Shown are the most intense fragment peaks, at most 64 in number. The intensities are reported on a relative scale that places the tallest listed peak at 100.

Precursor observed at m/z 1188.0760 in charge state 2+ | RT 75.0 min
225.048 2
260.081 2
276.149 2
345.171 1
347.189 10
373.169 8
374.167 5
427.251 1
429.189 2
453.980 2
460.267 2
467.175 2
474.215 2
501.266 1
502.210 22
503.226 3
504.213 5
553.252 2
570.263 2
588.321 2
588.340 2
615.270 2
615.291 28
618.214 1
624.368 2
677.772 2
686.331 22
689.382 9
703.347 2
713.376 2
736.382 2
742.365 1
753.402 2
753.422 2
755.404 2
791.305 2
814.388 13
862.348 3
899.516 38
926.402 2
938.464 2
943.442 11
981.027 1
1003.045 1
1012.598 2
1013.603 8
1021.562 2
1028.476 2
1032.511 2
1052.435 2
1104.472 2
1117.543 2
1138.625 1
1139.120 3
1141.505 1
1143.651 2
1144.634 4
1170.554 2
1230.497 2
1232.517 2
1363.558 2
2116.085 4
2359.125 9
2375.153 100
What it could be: {"(+57.02)-SDIEIAQEC(+57.02)EMLPITQIAEK": "75%"}
Neutral mass: 2374.137 Da
Peak labels:
a3: 345.171
y3: 347.189
b3: 373.169
int. IEIA: 427.251
a4: 474.215
b4: 502.210
y5: 588.340
b5: 615.291
int. PITQIA: 624.368
b6: 686.331
y6: 689.382
b7: 814.388
y8: 899.516
b8-NH3: 926.402
b8: 943.442
y9: 1012.598
y10: 1143.651
b10: 1232.517
b11: 1363.558
y18: 2116.085

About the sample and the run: The protease used was trypsin.